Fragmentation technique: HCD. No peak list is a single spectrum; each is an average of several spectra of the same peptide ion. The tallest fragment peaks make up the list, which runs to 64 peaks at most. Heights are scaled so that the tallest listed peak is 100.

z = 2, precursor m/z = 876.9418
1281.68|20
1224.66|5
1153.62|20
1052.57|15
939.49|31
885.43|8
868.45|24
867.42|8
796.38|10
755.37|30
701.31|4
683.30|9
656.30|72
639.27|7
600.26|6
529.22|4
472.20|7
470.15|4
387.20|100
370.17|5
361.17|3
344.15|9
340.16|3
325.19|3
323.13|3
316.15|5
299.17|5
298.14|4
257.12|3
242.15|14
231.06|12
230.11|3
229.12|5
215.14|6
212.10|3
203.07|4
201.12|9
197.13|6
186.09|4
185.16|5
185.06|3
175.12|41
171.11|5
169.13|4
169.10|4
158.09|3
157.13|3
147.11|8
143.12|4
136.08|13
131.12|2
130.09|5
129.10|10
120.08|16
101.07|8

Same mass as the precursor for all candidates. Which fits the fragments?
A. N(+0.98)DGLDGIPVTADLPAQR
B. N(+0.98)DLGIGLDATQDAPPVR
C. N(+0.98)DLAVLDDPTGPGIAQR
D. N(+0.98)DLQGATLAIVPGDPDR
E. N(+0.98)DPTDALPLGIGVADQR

D

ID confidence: almost certain, 99%
Ions assigned: 175.12 [y(1) +R], 387.20 [y(3) +PD], 656.30 [y(6) +PGD], 755.37 [y(7) +V], 868.45 [y(8) +I], 939.49 [y(9) +A], 1052.57 [y(10) +L], 1153.62 [y(11) +T], 1224.66 [y(12) +A], 1281.68 [y(13) +G], 231.06 [b(2) +N(+0.98)D], 344.15 [b(3) +L], 472.20 [b(4) +Q], 529.22 [b(5) +G], 600.26 [b(6) +A], 701.31 [b(7) +T], 885.43 [b(9) +LA], 158.09 [y(1)-NH3], 370.17 [y(3)-NH3], 639.27 [y(6)-NH3], 683.30 [b(7)-H2O], 796.38 [b(8)-H2O], 867.42 [b(9)-H2O], 203.07 [a(2)], 316.15 [a(3)], 169.13 [VP-CO internal], 186.09 [QG internal], 197.13 [VP internal], 201.12 [DL-CO internal], 212.10 [GAT-H2O internal], 215.14 [TL internal], 229.12 [DL internal], 230.11 [GAT internal], 242.15 [LQ internal], 257.12 [QGA internal], 299.17 [LQG internal], 101.07 [imm Q]